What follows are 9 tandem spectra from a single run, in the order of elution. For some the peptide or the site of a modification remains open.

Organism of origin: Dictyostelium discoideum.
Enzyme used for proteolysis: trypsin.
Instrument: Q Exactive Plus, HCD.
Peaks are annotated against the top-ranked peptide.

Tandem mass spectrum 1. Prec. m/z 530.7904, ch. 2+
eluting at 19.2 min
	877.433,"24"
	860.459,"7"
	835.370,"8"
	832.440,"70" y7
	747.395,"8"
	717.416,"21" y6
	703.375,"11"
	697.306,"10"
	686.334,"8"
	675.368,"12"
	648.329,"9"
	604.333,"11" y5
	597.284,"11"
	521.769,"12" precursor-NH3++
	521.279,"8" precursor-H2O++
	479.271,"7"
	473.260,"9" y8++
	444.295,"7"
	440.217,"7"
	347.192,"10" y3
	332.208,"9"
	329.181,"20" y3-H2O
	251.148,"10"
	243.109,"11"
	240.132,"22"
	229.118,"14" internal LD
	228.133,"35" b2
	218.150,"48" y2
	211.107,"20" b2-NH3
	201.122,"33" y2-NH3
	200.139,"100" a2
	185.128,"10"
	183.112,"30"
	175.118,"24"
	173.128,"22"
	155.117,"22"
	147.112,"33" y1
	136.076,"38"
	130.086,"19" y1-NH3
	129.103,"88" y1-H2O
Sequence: NLDLEKEAK picked at isotope +1 (very high, 99%)

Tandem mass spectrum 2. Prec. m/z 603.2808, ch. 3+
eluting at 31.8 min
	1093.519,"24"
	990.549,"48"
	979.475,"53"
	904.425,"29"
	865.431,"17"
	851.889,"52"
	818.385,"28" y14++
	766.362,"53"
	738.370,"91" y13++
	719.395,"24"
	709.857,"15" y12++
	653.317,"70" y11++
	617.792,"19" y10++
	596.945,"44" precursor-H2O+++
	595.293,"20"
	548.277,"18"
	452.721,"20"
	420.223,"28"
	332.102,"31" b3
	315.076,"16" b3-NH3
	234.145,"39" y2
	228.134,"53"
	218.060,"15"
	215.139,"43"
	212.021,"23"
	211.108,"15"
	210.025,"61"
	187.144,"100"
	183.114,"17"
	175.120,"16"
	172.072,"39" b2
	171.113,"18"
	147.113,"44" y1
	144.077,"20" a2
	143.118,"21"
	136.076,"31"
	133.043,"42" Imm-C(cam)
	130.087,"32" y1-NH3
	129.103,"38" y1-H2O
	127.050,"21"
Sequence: NGC(+57.02)GIAFTDHC(+57.02)NILSK picked at isotope +1 (high, 90%)

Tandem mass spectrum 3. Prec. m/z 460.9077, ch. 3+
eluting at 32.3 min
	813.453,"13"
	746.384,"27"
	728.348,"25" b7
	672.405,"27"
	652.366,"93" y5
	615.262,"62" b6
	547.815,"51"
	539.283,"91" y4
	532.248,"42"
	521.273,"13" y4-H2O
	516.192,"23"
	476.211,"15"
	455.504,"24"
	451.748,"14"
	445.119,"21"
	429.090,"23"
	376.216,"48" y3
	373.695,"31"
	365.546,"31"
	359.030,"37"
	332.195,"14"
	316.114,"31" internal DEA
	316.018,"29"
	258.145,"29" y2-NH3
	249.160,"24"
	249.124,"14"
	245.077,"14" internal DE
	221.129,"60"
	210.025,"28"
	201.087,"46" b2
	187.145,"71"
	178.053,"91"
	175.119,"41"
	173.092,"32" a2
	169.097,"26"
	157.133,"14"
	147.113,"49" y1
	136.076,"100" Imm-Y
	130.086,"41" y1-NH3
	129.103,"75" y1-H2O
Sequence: AEVDEAILYTQK picked at isotope +1 (very high, 99%)

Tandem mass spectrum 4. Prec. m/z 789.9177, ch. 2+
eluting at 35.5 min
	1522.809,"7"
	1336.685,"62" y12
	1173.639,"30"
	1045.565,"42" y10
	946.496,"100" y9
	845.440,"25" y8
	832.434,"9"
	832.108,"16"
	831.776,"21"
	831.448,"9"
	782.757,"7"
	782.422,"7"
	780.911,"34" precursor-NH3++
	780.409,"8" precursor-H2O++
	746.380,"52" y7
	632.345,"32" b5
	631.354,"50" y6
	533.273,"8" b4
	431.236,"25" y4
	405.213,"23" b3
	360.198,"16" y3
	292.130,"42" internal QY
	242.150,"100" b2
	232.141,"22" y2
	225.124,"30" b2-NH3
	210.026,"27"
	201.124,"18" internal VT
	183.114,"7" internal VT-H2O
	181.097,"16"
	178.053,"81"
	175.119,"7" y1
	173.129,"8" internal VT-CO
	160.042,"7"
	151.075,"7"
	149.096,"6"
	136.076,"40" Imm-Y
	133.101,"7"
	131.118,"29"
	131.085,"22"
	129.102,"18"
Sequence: IQYQVTVDSLAQGR picked at isotope +1 (very high, 99%)

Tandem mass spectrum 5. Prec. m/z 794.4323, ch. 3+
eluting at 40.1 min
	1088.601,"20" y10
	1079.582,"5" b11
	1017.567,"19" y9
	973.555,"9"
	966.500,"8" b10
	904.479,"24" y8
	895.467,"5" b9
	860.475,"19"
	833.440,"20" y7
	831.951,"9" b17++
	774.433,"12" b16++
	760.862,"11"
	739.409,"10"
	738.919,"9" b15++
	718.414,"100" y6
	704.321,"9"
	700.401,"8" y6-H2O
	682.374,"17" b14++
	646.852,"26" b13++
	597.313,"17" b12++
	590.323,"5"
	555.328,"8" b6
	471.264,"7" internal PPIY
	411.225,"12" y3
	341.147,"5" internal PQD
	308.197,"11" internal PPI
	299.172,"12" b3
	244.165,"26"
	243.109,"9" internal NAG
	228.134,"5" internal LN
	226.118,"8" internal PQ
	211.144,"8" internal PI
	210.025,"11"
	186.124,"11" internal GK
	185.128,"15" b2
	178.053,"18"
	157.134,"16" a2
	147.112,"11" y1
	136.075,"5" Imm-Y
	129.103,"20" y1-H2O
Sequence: ALNAGKPQDALNVALADPPIYTK picked at isotope +1 (very high, 99%)

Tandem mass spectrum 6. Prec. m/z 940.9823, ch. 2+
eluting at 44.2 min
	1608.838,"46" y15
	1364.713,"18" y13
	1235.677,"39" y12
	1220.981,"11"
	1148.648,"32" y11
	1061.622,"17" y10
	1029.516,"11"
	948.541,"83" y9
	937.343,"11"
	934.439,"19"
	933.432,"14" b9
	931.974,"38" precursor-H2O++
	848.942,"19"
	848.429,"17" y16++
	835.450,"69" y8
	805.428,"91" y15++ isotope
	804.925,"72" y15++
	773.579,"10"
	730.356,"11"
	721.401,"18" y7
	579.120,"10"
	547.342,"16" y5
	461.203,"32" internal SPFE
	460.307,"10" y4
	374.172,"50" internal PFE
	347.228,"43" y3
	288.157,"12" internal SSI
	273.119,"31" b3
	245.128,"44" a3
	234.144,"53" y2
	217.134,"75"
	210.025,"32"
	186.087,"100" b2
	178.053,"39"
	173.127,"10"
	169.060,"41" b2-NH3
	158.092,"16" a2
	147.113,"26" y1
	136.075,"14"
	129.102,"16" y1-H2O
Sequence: NASPFESSIINSSSILSK (very high, 99%)

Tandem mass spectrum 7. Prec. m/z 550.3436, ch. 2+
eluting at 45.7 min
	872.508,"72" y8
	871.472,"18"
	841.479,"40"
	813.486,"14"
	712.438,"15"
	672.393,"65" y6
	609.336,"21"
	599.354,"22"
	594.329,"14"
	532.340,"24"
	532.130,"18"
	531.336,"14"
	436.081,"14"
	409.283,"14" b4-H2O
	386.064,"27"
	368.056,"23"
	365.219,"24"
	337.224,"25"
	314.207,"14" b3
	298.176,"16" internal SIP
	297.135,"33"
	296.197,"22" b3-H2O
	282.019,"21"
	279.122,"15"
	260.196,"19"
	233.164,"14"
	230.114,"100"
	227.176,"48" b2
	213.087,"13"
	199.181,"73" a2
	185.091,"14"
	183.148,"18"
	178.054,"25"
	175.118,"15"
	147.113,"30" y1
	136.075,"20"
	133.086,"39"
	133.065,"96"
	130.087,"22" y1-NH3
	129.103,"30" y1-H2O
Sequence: LLSIPSLLDK picked at isotope +1 (moderate, 75%)

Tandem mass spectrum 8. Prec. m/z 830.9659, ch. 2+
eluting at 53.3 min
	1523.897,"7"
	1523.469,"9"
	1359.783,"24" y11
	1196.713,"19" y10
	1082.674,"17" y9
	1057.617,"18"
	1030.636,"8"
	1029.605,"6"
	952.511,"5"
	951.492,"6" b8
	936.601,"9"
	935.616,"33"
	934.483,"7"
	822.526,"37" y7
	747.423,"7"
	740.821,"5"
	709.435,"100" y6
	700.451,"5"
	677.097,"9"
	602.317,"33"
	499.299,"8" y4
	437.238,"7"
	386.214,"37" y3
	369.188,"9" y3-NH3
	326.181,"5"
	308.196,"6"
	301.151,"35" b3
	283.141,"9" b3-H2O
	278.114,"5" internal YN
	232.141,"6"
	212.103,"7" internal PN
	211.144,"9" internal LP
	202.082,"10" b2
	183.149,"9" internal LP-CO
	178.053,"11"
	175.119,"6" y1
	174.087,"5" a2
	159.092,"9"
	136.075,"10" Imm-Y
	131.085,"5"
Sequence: NSVYNFILPILPNR picked at isotope +1 (very high, 99%)

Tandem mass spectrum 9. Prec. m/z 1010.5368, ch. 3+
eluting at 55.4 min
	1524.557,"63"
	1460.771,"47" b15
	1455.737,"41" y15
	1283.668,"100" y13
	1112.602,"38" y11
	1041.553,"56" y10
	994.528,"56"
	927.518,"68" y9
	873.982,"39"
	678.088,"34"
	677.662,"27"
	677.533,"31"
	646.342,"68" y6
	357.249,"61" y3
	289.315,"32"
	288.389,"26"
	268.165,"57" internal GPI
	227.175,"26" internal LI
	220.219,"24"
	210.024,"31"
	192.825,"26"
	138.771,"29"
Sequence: GYGPIYSIASAPGLILATGNANPALSSDPIK picked at isotope +1 (high, 90%)